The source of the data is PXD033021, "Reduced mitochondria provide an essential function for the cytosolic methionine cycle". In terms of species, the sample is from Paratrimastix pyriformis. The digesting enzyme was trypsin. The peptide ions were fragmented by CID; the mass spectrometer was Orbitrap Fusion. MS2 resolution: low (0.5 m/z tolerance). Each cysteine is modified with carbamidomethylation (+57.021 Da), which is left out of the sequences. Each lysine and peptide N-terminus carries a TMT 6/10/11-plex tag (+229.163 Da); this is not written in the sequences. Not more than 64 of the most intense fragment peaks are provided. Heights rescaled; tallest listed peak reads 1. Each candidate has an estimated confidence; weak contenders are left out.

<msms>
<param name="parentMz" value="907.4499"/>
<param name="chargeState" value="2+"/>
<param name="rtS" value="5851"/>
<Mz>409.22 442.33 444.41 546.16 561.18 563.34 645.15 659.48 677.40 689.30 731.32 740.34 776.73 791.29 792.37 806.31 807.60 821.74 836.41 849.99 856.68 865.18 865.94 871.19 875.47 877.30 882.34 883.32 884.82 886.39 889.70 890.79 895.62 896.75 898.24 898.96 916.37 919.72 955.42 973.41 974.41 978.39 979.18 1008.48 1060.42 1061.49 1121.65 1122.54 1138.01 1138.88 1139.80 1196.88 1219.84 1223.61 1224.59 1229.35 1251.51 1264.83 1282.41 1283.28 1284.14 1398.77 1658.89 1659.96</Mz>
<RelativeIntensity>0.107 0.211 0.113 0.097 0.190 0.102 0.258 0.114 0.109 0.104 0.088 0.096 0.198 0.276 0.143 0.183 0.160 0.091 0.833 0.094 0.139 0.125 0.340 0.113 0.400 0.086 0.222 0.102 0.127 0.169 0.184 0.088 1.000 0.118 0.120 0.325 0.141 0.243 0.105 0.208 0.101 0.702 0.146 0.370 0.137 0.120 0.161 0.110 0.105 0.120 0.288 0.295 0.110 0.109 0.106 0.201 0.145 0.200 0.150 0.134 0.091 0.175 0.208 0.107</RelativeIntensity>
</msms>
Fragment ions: [(836.41, "y6"), (1008.48, "y8 +GD"), (1251.51, "y10 +NE"), (1398.77, "y11 +F"), (563.34, "b3 +SVF"), (677.40, "b4 +N"), (806.31, "b5 +E"), (978.39, "b7 +GD"), (659.48, "b4-H2O"), (898.24, "p-H2O(2+)")]
ID: SVFNEGDLQQYER
P(correct): 99%
Formula: C76[13C]4H121N20[15N]O27
Error: +0.4 ppm
Explained intensity: 23%
Backbone bonds with an ion: 5 of 12
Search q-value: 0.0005
Protein match: 26S proteasome non-ATPase regulatory subunit 13 A (PAPYR_327, A0ABQ8UW10)
Position in protein: 232-244
Measured neutral mass: 1812.885 Da
Order taken from the database: S1-V2, G6-D7, L8-R13